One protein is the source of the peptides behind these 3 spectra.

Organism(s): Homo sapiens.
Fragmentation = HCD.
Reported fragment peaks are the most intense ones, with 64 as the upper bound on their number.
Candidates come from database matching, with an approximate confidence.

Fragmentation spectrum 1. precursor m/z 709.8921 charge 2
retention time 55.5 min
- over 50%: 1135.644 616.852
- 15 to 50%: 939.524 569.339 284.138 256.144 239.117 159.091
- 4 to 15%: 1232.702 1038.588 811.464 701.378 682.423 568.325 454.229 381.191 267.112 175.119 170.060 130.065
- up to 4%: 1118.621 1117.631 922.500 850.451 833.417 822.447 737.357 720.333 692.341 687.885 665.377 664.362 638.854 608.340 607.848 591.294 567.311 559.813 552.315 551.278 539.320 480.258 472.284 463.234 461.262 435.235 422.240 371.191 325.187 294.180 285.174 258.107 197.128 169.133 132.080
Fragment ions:
175.119	y1+
472.284	y4+
569.339	y5+
682.423	y6+
811.464	y7+
939.524	y8+
1038.588	y9+
1135.644	y10+
568.325	y10++
1232.702	y11+
616.852	y11++
284.138	b2+
381.191	b3+
480.258	b4+
737.357	b6+
850.451	b7+
552.315	y5-NH3+
922.500	y8-NH3+
461.262	y8-H2O++
1117.631	y10-H2O+
1118.621	y10-NH3+
559.813	y10-NH3++
607.848	y11-H2O++
608.340	y11-NH3++
591.294	b5-NH3+
720.333	b6-NH3+
833.417	b7-NH3+
256.144	a2+
822.447	a7+
701.378	precursor-NH3++
169.133	internal-PV-CO
197.128	internal-PV
258.107	internal-QE
294.180	internal-PPV
325.187	internal-PVQ
371.191	internal-QEL
422.240	internal-PPVQ
454.229	internal-PVQE
551.278	internal-PPVQE
567.311	internal-PVQEL
664.362	internal-PPVQEL
159.091	Imm-W
ID: WPPVQELPPSLR (firm)

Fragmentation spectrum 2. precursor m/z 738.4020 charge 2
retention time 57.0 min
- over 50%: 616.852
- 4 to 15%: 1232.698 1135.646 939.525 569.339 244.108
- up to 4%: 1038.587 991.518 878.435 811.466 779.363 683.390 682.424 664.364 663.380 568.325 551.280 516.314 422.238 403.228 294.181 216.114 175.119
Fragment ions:
175.119	y1+
569.339	y5+
682.424	y6+
811.466	y7+
939.525	y8+
1038.587	y9+
1135.646	y10+
568.325	y10++
1232.698	y11+
616.852	y11++
244.108	b2+
216.114	a2+
294.181	internal-PPV
422.238	internal-PPVQ
551.280	internal-PPVQE
664.364	internal-PPVQEL
ID: GWPPVQELPPSLR (firm)

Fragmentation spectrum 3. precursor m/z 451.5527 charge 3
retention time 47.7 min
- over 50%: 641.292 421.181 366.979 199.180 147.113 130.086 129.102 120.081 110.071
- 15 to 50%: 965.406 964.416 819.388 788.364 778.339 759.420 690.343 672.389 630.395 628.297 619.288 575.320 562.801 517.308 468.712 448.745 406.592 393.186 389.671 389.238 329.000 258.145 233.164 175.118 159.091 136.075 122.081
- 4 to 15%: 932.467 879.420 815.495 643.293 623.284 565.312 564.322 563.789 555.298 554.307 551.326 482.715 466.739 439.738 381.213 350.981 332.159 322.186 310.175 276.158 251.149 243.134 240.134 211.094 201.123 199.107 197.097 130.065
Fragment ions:
147.113	y1+
276.158	y2+
389.238	y3+
575.320	y4+
690.343	y5+
819.388	y6+
932.467	y7+
466.739	y7++
563.789	y9++
628.297	y10++
421.181	b4+
211.094	b4++
332.159	b6++
778.339	b7+
389.671	b7++
964.416	b8+
482.715	b8++
129.102	y1-H2O+
130.086	y1-NH3+
258.145	y2-H2O+
619.288	y10-H2O++
199.107	a2+
393.186	a4+
110.071	Imm-H
159.091	Imm-W
ID: PEGHLEDWLEK (firm)

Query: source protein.
Zinc finger matrin-type protein 5 (ZMAT5, Q9UDW3).

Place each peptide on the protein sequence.
PEGHLEDWLEK (106-116), GWPPVQELPPSLR (142-154), WPPVQELPPSLR (143-154).

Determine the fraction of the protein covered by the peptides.
Residues covered: 24; residues in the protein: 170; coverage: 14%.